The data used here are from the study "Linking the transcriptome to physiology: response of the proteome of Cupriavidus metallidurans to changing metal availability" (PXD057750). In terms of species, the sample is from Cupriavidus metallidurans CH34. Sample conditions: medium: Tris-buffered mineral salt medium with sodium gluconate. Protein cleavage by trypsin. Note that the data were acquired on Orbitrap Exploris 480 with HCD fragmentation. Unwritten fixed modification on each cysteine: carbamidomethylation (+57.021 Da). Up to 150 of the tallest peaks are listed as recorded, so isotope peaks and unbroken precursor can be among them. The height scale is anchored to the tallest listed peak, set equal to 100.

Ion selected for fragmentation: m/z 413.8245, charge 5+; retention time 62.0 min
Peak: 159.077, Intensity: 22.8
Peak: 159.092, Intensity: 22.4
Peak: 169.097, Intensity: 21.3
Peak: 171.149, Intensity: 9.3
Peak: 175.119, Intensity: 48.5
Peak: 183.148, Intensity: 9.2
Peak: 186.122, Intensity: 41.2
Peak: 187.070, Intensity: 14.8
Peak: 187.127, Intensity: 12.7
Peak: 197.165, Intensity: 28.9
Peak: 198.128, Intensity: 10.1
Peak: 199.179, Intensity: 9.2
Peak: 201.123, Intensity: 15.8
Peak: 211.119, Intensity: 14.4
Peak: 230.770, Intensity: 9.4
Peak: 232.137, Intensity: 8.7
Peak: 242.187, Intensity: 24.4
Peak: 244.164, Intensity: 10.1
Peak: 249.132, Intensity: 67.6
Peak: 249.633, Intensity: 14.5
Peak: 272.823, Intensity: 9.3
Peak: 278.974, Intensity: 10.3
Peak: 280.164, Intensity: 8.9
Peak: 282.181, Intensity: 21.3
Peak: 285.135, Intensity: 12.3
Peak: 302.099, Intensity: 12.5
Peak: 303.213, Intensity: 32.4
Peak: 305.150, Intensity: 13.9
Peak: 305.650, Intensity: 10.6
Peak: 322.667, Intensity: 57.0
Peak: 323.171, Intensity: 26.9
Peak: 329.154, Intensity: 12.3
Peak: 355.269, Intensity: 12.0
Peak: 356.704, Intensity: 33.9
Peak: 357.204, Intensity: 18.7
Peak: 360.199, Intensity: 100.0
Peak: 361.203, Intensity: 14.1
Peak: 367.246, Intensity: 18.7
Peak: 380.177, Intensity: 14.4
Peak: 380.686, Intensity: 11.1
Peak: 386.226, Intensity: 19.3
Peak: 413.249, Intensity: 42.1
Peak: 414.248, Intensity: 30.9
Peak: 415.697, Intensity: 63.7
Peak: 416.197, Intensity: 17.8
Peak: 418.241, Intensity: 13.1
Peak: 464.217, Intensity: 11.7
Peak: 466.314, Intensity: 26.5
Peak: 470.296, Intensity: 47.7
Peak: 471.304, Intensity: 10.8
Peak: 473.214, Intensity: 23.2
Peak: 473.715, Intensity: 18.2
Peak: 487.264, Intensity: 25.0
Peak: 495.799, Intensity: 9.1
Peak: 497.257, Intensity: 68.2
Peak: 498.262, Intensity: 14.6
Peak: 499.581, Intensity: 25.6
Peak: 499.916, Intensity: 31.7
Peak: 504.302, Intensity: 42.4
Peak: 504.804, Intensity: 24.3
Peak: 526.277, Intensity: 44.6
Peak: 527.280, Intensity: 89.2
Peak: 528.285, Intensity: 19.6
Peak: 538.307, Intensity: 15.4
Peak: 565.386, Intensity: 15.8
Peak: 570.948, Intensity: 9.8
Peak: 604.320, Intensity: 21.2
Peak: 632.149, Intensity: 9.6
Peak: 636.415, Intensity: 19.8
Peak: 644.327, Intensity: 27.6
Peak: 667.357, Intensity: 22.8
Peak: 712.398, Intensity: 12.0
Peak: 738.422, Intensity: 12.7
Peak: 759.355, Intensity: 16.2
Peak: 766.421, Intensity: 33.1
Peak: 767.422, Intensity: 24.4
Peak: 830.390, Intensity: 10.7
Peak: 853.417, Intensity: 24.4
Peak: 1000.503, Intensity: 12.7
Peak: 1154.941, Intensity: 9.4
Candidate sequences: {"KIIDVARPNLDADFHGQR": "99%"}
Modified residues: none
Formula: C90H145N29O27
Monoisotopic mass: 2064.0865 Da
Precursor error: -0.2 ppm
Matched intensity: 48%
Source protein: Phosphoribosylformylglycinamidine cyclo-ligase (purM, Q1LJ92)
Protein positions: 204-221
Fragment assignments: 159.077 is int. DA-CO, 175.119 is y1, 187.070 is int. DA, 242.187 is b2, 249.132 is y4++, 249.633 is y4++ isotope, 285.135 is int. FH, 302.099 is int. DAD, 322.667 is y5++, 323.171 is y5++ isotope, 355.269 is b3, 360.199 is y3, 361.203 is y3 isotope, 380.177 is y6++, 415.697 is y7++, 416.197 is y7++ isotope, 470.296 is b4, 471.304 is b4 isotope, 473.214 is y8++, 473.715 is y8++ isotope, 497.257 is y4, 498.262 is y4 isotope, 499.581 is y13+++, 499.916 is y13+++ isotope, 504.302 is b9++, 504.804 is b9++ isotope, 570.948 is y15+++, 644.327 is y5, 759.355 is y6, 830.390 is y7